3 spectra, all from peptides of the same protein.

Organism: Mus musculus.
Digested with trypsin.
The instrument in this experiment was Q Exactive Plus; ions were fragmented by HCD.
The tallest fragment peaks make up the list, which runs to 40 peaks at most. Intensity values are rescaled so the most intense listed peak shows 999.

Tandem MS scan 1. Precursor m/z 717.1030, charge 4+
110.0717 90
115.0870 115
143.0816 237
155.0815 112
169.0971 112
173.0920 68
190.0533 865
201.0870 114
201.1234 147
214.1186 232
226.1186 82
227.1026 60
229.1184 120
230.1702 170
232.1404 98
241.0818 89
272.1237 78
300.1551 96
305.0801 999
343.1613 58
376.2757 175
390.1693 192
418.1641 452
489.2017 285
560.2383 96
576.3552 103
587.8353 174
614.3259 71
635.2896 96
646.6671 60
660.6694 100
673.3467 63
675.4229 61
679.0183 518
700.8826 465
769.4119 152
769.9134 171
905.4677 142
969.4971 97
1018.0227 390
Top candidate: [Acetyl]-M[Oxidation]DLAAAAEPGAGSQHPEVRDEVAEK[TMT6plex]
Reliability: 99%
Peak identities: {"immonium H": 110.0717, "int. AA-CO": 115.0870, "int. AA": 143.0816, "int. PG": 155.0815, "int. AE-CO": 173.0920, "b1": 190.0533, "int. AE": 201.0870, "int. DL-CO": 201.1234, "int. AAA": 214.1186, "int. PGA": 226.1186, "int. EP": 227.1026, "int. DL": 229.1184, "tag ion": 230.1702, "b2-CH4SO": 241.0818, "int. AAE": 272.1237, "int. DLA": 300.1551, "b2": 305.0801, "int. AAAE": 343.1613, "y1": 376.2757, "a3": 390.1693, "b3": 418.1641, "b4": 489.2017, "b5": 560.2383, "y3": 576.3552, "y8^2": 587.8353, "y16^3": 646.6671, "y4": 675.4229, "y17^3": 679.0183, "y10^2": 700.8826, "y11^2": 769.4119, "y11^2 isotope": 769.9134, "y14^2": 905.4677, "y16^2": 969.4971, "y17^2": 1018.0227}

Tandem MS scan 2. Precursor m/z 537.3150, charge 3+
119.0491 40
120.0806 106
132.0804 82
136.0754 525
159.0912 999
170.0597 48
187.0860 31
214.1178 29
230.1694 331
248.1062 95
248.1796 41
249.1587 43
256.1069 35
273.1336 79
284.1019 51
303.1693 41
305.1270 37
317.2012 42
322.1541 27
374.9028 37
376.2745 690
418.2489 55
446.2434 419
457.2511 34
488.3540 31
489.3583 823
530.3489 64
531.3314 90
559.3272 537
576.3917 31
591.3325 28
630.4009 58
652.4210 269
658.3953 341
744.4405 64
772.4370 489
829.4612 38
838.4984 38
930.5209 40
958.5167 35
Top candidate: [TMT6plex]-SELVNWYLK[TMT6plex]
Reliability: 99%
Peak identities: {"immonium Y": 136.0754, "immonium W": 159.0912, "int. VN": 214.1178, "tag ion": 230.1694, "b1": 317.2012, "y1": 376.2745, "a2": 418.2489, "b2": 446.2434, "y2": 489.3583, "a3": 531.3314, "b3": 559.3272, "a4": 630.4009, "y3": 652.4210, "b4": 658.3953, "a5": 744.4405, "b5": 772.4370, "y4": 838.4984, "a6": 930.5209, "b6": 958.5167}

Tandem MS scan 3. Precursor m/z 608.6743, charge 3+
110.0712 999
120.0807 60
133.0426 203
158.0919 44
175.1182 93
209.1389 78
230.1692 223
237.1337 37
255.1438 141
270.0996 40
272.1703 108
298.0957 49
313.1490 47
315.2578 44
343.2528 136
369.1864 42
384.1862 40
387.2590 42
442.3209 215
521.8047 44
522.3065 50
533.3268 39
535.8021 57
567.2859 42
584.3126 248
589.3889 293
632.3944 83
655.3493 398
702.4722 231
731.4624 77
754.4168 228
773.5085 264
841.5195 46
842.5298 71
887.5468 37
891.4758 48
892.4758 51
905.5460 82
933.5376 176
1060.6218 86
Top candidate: [TMT6plex]-LVFLAC[Carbamidomethyl]HVAPTNPR
Reliability: 99%
Peak identities: {"immonium H": 110.0712, "immonium F": 120.0807, "immonium C(cam)": 133.0426, "y1-NH3": 158.0919, "y1": 175.1182, "int. HV-CO": 209.1389, "tag ion": 230.1692, "int. HV": 237.1337, "y2-NH3": 255.1438, "int. C[Carbamidomethyl]H-CO": 270.0996, "y2": 272.1703, "int. C[Carbamidomethyl]H": 298.0957, "int. PTN": 313.1490, "a1": 315.2578, "b1": 343.2528, "y3-NH3": 369.1864, "int. APTN": 384.1862, "b2": 442.3209, "b7^2": 535.8021, "y5-NH3": 567.2859, "y5": 584.3126, "b3": 589.3889, "y6": 655.3493, "b4": 702.4722, "y7": 754.4168, "b5": 773.5085, "y8": 891.4758, "y8 isotope": 892.4758, "a6": 905.5460, "b6": 933.5376}

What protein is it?
DNA replication licensing factor MCM6 (Mcm6, P97311).

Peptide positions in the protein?
MDLAAAAEPGAGSQHPEVRDEVAEK (1-25), LVFLACHVAPTNPR (296-309), SELVNWYLK (746-754).

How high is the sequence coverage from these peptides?
6% of the sequence (48 out of 821 residues).